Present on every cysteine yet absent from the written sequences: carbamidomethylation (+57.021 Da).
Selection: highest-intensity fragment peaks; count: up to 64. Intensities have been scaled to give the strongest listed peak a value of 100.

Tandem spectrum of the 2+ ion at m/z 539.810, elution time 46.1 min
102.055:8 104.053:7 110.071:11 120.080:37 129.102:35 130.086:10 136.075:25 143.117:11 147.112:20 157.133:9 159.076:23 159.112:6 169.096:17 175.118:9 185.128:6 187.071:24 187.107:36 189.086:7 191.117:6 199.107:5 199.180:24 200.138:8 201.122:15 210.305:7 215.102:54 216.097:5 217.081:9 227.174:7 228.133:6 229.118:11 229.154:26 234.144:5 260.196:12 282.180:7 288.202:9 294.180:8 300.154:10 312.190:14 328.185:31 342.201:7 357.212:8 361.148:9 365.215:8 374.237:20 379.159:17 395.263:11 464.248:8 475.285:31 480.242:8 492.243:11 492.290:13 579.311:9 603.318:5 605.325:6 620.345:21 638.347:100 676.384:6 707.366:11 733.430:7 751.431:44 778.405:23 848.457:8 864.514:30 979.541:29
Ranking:
1) VDIFKESLK, 99%
Modified residues: none
Formula: C50H83N11O15
Theoretical neutral mass: 1077.6070 Da
Explained intensity: 35%
Bond coverage: 5 of 8
From protein: LOW QUALITY PROTEIN: dynein heavy chain 8, axonemal-like (LOC116303772, A0A6P8ISM8)
Position in protein: 843-851
Peptide ends: one end was not made by the enzyme
Labelled peaks:
102.055 8 imm. E
104.053 7 ?
110.071 11 ?
120.080 37 imm. F
129.102 35 y_1-18
130.086 10 y_1-17
136.075 25 ?
143.117 11 ?
147.112 20 y_1
157.133 9 ?
159.076 23 ?
159.112 6 ?
169.096 17 ?
175.118 9 ?
185.128 6 ?
187.071 24 ?
187.107 36 a_2
189.086 7 ?
191.117 6 ?
199.107 5 ?
199.180 24 ?
200.138 8 ?
201.122 15 ?
210.305 7 ?
215.102 54 b_2
216.097 5 ?
217.081 9 ?
227.174 7 ?
228.133 6 ?
229.118 11 ?
229.154 26 ?
234.144 5 ?
260.196 12 y_2
282.180 7 ?
288.202 9 ?
294.180 8 ?
300.154 10 ?
312.190 14 ?
328.185 31 b_3
342.201 7 ?
357.212 8 ?
361.148 9 ?
365.215 8 ?
374.237 20 ?
379.159 17 ?
395.263 11 ?
464.248 8 ?
475.285 31 ?
480.242 8 ?
492.243 11 int. FKES
492.290 13 ?
579.311 9 ?
603.318 5 ?
605.325 6 ?
620.345 21 ?
638.347 100 ?
676.384 6 ?
707.366 11 ?
733.430 7 ?
751.431 44 y_6
778.405 23 ?
848.457 8 ?
864.514 30 y_7
979.541 29 y_8

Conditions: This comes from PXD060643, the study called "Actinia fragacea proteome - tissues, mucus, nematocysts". The biological material was derived from Actinia fragacea. Recorded for this sample: extract: SDT buffer protein extract, trypsin digest. Proteins were subjected to digestion with trypsin. Mass spectrometer Q Exactive HF, fragmentation HCD.